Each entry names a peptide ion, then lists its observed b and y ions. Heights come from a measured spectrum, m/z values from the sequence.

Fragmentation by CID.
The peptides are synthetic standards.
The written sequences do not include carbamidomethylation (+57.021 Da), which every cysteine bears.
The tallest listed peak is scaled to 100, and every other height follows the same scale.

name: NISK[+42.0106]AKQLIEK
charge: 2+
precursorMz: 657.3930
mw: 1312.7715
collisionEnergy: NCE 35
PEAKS
228.13, 11% "b2"
276.16, 17% "y2"
315.17, 2% "b3"
315.69, 3% "y5²⁺"
342.71, 7% "b6²⁺"
379.74, 2% "y6²⁺"
389.24, 9% "y3"
415.26, 2% "y7²⁺"
463.28, 3% "b8²⁺"
485.27, 76% "b4"
500.31, 16% "y8²⁺"
502.32, 16% "y4"
519.82, 13% "b9²⁺"
543.83, 100% "y9²⁺"
556.31, 14% "b5"
584.34, 8% "b10²⁺"
600.37, 23% "y10²⁺"
630.38, 26% "y5"
684.40, 2% "b6"
758.48, 19% "y6"
812.46, 33% "b7"
829.51, 59% "y7"
925.55, 25% "b8"
999.62, 22% "y8"
1038.63, 50% "b9"
1086.65, 61% "y9"
1167.67, 21% "b10"

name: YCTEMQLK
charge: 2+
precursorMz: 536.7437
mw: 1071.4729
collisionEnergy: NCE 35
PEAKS
260.20, 3% "y2"
324.10, 31% "b2"
324.67, 5% "y5²⁺"
388.26, 3% "y3"
425.15, 4% "b3"
455.21, 9% "y7²⁺"
519.30, 14% "y4"
554.19, 2% "b4"
648.34, 10% "y5"
685.23, 1% "b5"
749.39, 100% "y6"
813.29, 2% "b6"
909.42, 7% "y7"
926.37, 6% "b7"

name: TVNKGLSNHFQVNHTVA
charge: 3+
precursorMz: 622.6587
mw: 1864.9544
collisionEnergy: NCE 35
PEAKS
201.12, 12% "b2"
315.17, 4% "b3"
427.23, 4% "y4"
443.26, 8% "b4"
458.24, 4% "y8²⁺"
476.25, 42% "b9²⁺"
500.28, 4% "b5"
526.77, 54% "y9²⁺"
541.27, 21% "y5"
549.79, 96% "b10²⁺"
583.79, 50% "y10²⁺"
613.37, 38% "b6"
640.34, 8% "y6"
663.35, 12% "b12²⁺"
683.85, 4% "y12²⁺"
712.36, 54% "y13²⁺"
720.37, 29% "b13²⁺"
768.40, 17% "y7"
776.40, 25% "y14²⁺"
788.90, 88% "b14²⁺"
814.44, 8% "b8"
833.43, 100% "y15²⁺"
839.43, 58% "b15²⁺"
888.96, 8% "b16²⁺"
915.47, 12% "y8"
951.50, 8% "b9"

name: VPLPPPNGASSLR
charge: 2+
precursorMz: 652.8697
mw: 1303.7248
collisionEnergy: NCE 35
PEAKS
310.21, 4% "b3"
401.21, 3% "y8²⁺"
407.27, 2% "b4"
449.74, 9% "y9²⁺"
498.27, 100% "y10²⁺"
554.81, 13% "y11²⁺"
590.33, 1% "y6"
603.34, 4% "y12²⁺"
704.37, 5% "y7"
801.42, 4% "y8"
898.47, 12% "y9"
995.53, 26% "y10"
1108.61, 5% "y11"

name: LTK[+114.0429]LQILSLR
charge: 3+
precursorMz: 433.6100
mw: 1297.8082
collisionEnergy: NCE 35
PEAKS
175.12, 1% "y1"
215.14, 7% "b2"
244.66, 18% "y4²⁺"
285.68, 3% "b4²⁺"
288.20, 10% "y2"
301.21, 16% "y5²⁺"
349.71, 44% "b5²⁺"
365.23, 5% "y6²⁺"
375.24, 97% "y3"
406.26, 49% "b6²⁺"
421.78, 16% "y7²⁺"
457.28, 4% "b3"
462.80, 34% "b7²⁺"
488.32, 100% "y4"
506.31, 4% "b8²⁺"
542.85, 28% "y8²⁺"
570.36, 8% "b4"
593.37, 13% "y9²⁺"
601.40, 48% "y5"
698.42, 28% "b5"
729.46, 1% "y6"
811.50, 17% "b6"

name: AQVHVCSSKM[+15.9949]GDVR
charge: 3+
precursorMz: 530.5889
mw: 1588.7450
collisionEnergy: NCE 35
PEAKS
175.12, 2% "y1"
200.10, 4% "b2"
274.19, 48% "y2"
299.17, 1% "b3"
436.23, 2% "b4"
448.22, 1% "y8²⁺"
499.25, 1% "b9²⁺"
535.30, 2% "b5"
577.77, 4% "y10²⁺"
593.27, 2% "y5"
646.30, 17% "y11²⁺"
658.79, 100% "b12²⁺"
695.83, 23% "y12²⁺"
782.36, 3% "b7"
869.39, 2% "b8"
997.49, 1% "b9"

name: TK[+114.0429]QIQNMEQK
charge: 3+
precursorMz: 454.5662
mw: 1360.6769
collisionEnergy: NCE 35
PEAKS
147.11, 4% "y1"
268.13, 3% "y4²⁺"
275.17, 7% "y2"
293.17, 16% "b4²⁺"
325.15, 12% "y5²⁺"
344.19, 15% "b2"
357.20, 68% "b5²⁺"
389.18, 17% "y6²⁺"
404.21, 27% "y3"
414.22, 26% "b6²⁺"
445.72, 8% "y7²⁺"
472.25, 19% "b3"
479.74, 14% "b7²⁺"
509.75, 12% "y8²⁺"
535.25, 35% "y4"
544.26, 8% "b8²⁺"
585.34, 30% "b4"
608.29, 10% "b9²⁺"
630.82, 2% "y9²⁺"
649.30, 100% "y5"
713.39, 8% "b5"
777.36, 7% "y6"
827.44, 3% "b6"